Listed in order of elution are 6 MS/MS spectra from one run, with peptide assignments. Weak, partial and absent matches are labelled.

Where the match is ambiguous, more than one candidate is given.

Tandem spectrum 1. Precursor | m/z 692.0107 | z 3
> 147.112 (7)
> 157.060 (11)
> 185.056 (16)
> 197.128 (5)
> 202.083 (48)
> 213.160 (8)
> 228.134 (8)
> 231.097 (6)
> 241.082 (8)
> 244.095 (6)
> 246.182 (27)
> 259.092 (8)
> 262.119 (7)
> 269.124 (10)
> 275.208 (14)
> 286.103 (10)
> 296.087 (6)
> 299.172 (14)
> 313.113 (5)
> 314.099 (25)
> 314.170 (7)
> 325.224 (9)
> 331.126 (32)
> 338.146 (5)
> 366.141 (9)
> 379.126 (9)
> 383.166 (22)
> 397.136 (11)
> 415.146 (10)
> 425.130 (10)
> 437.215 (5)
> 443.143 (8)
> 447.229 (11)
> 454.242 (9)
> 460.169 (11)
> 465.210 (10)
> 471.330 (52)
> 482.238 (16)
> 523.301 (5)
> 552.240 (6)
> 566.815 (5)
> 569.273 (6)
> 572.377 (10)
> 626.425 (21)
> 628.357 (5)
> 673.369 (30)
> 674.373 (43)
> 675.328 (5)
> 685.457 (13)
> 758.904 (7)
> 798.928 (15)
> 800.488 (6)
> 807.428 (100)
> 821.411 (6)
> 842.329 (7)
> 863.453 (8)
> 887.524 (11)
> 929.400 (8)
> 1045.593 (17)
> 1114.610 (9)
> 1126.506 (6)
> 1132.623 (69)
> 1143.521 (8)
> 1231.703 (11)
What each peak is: 147.112: y1 +K; 275.208: y2 +K; 471.330: y4 +PV; 572.377: y5 +T; 685.457: y6 +L; 800.488: y7 +D; 887.524: y8 +S; 1045.593: y10 +GT; 523.301: y10^2+; 1132.623: y11 +S; 566.815: y11^2+; 1231.703: y12 +V; 673.369: y13^2+ +N; 758.904: y15^2+ +GN; 807.428: y16^2+ +P; 202.083: b2 +SN; 331.126: b3 +E; 460.169: b4 +E; 842.329: b8; 1114.610: y11-H2O; 185.056: b2-NH3; 313.113: b3-H2O; 314.099: b3-NH3; 443.143: b4-NH3; 197.128: PV internal; 231.097: EE-CO internal; 241.082: EE-H2O internal; 244.095: NE internal; 259.092: EE internal; 269.124: PGN internal; 325.224: PVK internal; 383.166: PGNN internal; 482.238: PGNNV internal; 569.273: PGNNVS internal
Call: SNEEPGNNVSGTSDLTPVKK via the M+1 peak, 99%
Protein: ABC transporter substrate binding protein (ANACAC_00294, B0M9S1)

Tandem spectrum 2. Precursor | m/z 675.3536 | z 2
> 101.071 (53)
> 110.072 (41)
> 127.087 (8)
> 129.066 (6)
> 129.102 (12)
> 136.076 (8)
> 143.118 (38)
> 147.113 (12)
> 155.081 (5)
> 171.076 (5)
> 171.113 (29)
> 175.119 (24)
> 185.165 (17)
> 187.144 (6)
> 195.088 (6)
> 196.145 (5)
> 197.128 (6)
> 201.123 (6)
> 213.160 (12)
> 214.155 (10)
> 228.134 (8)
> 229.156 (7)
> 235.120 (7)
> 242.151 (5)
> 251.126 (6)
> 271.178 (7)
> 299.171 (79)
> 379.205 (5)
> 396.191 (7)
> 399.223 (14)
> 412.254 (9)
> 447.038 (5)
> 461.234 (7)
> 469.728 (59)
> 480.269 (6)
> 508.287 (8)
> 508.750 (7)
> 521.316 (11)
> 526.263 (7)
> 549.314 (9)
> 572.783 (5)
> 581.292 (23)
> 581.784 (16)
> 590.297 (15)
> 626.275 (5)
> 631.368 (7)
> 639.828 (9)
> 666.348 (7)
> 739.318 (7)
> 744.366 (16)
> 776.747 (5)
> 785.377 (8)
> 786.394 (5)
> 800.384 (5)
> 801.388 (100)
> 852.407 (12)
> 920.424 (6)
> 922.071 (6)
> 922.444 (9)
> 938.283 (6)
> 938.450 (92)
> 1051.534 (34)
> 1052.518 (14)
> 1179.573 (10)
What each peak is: -
Call: no confident match

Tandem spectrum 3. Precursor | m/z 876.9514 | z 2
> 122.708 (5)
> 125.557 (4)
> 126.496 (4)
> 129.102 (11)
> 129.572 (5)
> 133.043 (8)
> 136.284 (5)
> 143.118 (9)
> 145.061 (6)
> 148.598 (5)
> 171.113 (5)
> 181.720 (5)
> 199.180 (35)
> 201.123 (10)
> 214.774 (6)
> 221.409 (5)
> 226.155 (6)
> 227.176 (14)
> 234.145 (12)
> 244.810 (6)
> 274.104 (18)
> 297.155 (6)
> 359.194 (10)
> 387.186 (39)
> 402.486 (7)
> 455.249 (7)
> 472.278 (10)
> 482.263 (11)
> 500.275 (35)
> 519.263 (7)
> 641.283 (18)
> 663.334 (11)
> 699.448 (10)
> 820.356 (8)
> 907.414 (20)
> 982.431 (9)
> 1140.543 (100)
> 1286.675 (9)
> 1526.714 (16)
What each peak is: 234.145: y2 +SK; 641.283: y5 +YEN(deam); 1140.543: y10; 1526.714: y14; 227.176: b2 +II; 500.275: b5 +SGE; 129.102: y1-H2O; 482.263: b5-H2O; 199.180: a2; 472.278: a5; 145.061: SG internal; 201.123: IS internal; 274.104: SGE internal; 387.186: ISGE internal; 663.334: PSTTIY internal
Call: IISGEIPSTTIYEN(deam)SK, 85%
Protein: Histidine triad domain protein (ANACAC_03075, B0MHW3)

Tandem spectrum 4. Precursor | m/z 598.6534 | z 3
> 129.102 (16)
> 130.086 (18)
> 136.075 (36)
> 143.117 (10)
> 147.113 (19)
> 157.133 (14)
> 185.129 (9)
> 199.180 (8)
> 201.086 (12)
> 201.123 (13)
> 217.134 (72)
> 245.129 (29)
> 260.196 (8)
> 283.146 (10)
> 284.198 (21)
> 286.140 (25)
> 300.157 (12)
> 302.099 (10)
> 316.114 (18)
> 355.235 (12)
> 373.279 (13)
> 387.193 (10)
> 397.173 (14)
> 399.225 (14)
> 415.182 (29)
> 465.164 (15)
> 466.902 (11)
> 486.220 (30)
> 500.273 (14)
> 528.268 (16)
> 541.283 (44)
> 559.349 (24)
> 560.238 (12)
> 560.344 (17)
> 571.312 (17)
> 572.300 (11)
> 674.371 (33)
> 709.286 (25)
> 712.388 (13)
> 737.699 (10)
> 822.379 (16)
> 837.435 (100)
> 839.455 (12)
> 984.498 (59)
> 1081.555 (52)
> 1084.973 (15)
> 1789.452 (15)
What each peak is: 147.113: y1 +K; 260.196: y2 +L; 373.279: y3 +L; 559.349: y5 +GE; 674.371: y6 +D; 837.435: y7 +Y; 984.498: y8 +F; 1081.555: y9 +P; 541.283: y9^2+; 185.129: b2 +LA; 712.388: b7; 129.102: y1-H2O; 130.086: y1-NH3; 157.133: a2; 201.086: AE internal; 217.134: PF-CO internal; 245.129: PF internal; 284.198: LGI internal; 286.140: DLG internal; 300.157: GEL internal; 302.099: DGE internal; 316.114: AED internal; 399.225: DLGI internal; 415.182: EDLG internal; 465.164: YDGE internal; 709.286: PFYDGE internal; 136.075: imm(Y)
Call: LAEDLGIPFYDGELLK via the M+1 peak, 99%
Protein: Cytidylate kinase (ANACAC_01462, B0MD19)

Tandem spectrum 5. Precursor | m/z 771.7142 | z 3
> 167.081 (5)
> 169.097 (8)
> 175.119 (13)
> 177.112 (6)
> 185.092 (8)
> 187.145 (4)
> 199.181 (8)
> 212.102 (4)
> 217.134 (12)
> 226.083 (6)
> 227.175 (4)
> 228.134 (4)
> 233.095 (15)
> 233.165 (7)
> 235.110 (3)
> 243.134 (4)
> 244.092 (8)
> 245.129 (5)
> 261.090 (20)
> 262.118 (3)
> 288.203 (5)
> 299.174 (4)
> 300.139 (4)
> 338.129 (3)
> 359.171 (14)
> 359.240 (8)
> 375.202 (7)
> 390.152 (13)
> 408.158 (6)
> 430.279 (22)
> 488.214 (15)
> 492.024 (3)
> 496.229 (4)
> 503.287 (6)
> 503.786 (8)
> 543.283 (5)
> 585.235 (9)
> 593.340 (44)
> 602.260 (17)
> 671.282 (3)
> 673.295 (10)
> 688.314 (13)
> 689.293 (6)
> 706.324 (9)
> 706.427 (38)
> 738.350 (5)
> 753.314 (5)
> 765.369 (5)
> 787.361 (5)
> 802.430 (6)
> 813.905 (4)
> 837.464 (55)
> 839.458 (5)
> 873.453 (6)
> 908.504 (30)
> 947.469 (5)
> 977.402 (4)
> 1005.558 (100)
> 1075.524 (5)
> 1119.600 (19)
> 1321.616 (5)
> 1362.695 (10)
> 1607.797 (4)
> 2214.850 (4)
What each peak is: 175.119: y1 +R; 288.203: y2 +I; 359.240: y3 +A; 430.279: y4 +A; 593.340: y5 +Y; 706.427: y6 +L; 837.464: y7 +M; 908.504: y8 +A; 1005.558: y9 +P; 503.287: y9^2+; 1119.600: y10 +N; 1362.695: y12 +NE; 261.090: b2 +EM; 408.158: b3 +F; 706.324: b6 +LNA; 390.152: b3-H2O; 688.314: b6-H2O; 689.293: b6-NH3; 233.095: a2; 765.369: precursor-H2O^3+; 169.097: AP internal; 212.102: NP internal; 217.134: PF-CO internal; 226.083: NE-H2O internal; 228.134: LN internal; 235.110: YA internal; 244.092: NE internal; 245.129: PF internal; 262.118: FN internal; 299.174: LNA internal; 300.139: PAM internal; 359.171: PFN internal; 375.202: FLN internal; 488.214: PFNE internal; 602.260: PFNEN internal; 503.786: y9^2+ M+1
Call: EMFLNAPFNENPAMLYAAIR via the M+1 peak, 98%
Protein: Glucose-6-phosphate isomerase (pgi, B0MH85)

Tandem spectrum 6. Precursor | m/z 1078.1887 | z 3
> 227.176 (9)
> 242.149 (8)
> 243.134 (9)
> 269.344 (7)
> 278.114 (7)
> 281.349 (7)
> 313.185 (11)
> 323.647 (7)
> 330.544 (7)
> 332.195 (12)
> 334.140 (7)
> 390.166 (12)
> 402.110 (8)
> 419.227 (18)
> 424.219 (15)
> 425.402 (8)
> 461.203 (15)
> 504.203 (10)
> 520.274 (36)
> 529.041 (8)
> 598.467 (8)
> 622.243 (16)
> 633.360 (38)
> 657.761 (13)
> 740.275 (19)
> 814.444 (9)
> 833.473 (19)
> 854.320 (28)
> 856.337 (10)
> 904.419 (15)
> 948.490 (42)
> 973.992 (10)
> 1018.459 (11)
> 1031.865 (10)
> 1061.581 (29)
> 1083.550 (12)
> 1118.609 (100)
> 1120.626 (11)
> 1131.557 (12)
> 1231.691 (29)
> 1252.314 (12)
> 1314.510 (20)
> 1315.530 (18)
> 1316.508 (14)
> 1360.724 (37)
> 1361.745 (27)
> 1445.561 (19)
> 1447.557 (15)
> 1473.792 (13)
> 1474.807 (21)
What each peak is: 332.195: y3 +GQK; 419.227: y4 +S; 520.274: y5 +T; 633.360: y6 +L; 833.473: y8 +TV; 948.490: y9 +D; 1061.581: y10 +I; 1118.609: y11 +G; 1231.691: y12 +L; 1360.724: y13 +E; 1473.792: y14 +I; 334.140: b3 +AFD; 740.275: b6 +M(ox)C(cam)V; 854.320: b7 +N; 1314.510: b11; 1445.561: b12 +M; 242.149: IQ internal; 243.134: IE internal; 313.185: IQA internal; 390.166: PYE internal; 461.203: PYEA internal; 1474.807: y14 M+1
Call: AFDM(ox)C(cam)VNPYEAMIQAIELGIDTVLTSGQK via the M+2 peak, 95%
Protein: PF03932 family protein CutC (cutC, B0MJA3)

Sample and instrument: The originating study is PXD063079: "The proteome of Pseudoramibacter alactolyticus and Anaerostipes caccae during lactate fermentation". Species listed for the study: Anaerostipes caccae and Pseudoramibacter alactolyticus. Sample details: material: cells; time: mid-exponential phase. The proteins were cleaved with trypsin. Mass spectrometer Q Exactive, fragmentation HCD.